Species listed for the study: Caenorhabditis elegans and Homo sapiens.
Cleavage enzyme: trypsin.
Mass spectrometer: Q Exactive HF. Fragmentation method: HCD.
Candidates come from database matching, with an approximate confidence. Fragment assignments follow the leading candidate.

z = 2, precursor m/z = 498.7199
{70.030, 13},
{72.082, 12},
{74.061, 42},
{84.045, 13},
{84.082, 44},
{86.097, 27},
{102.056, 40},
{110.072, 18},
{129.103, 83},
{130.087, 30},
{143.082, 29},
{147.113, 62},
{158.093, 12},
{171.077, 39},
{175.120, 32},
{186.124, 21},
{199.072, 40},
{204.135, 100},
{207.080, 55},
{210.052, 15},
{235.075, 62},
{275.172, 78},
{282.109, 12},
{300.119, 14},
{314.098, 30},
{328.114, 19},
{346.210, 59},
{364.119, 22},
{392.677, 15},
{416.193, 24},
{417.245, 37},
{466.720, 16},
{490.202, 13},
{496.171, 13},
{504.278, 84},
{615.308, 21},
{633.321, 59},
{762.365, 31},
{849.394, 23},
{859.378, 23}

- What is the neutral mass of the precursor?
  995.425 Da, the result of (m/z minus 1.00728) times 2.

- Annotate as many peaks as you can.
  y1 at 147.11, y2 at 275.17, y5 at 633.32, y6 at 762.37, y7 at 849.39, b2 at 235.08, b3 at 364.12, y1-H2O at 129.10, y1-NH3 at 130.09, y5-H2O at 615.31, y7-H2O(2+) at 416.19, b2-CH4SO at 171.08, b3-CH4SO at 300.12, a2 at 207.08, p-CH4SO(2+) at 466.72, p-NH3(2+) at 490.20, immonium Q-NH3 at 84.05, immonium K-NH3 at 84.08

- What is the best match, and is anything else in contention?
  M[+15.9949]SQ[+0.9840]DDKQK
Est. probability: 99%

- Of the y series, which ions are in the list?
  y1, y2, y5, y6 and y7.